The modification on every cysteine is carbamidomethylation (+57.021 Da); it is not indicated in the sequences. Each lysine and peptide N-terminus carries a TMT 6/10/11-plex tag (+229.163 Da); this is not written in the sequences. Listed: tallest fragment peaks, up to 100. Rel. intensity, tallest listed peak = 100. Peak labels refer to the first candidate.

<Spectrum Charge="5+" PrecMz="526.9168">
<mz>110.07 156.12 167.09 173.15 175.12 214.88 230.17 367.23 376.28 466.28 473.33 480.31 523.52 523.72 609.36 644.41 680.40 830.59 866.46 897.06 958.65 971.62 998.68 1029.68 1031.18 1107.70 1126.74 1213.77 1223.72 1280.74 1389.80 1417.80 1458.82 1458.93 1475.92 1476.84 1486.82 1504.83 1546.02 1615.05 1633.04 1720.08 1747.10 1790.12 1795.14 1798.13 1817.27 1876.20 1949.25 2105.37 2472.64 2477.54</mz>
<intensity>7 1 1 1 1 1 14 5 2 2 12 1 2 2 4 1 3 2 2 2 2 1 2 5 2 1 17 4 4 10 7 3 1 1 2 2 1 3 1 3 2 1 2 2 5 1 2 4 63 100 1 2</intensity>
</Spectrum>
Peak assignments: 376.28 (y1); 473.33 (y2); 830.59 (y3); 958.65 (y4); 1029.68 (y5); 1126.74 (y6); 1213.77 (y7); 367.23 (b1); 480.31 (b2); 609.36 (b3); 680.40 (b4); 866.46 (b6); 1223.72 (b7); 1280.74 (b8); 1417.80 (b9); 1504.83 (b10); 1747.10 (y10-H2O); 1486.82 (b10-H2O); 1389.80 (a9); 1476.84 (a10); 523.52 (p-NH3^5); 110.07 (H immonium); 230.17 (cleaved tag); 523.72 (p-NH3^5 M+1)
Top hit: HLEAADKGHSPAQKPK (99%)
Monoisotopic mass: 2629.5475 Da | Mass error: +0.0 ppm | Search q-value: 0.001 | Protein: Zinc finger protein 638 (ZNF638, Q14966) | Taxon: Homo sapiens | Stretches of unproven order: A5-D6

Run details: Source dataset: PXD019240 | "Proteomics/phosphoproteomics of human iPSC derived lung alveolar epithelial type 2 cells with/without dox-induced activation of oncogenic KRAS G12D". Sample organism: Homo sapiens. Sample conditions: strain: iPSC line with NKX2-1 GFP and SFTPC tdTomato reporters; material: iPSC-derived alveolar epithelial type 2 cells; genotype: doxycycline-inducible KRAS G12D in AAVS1; extract: whole proteome; tmt mix: doxycycline vs vehicle. Digested with trypsin. Instrument: Q Exactive HF-X. Where isotope peaks gave a fragment's charge, it was converted to its singly charged m/z.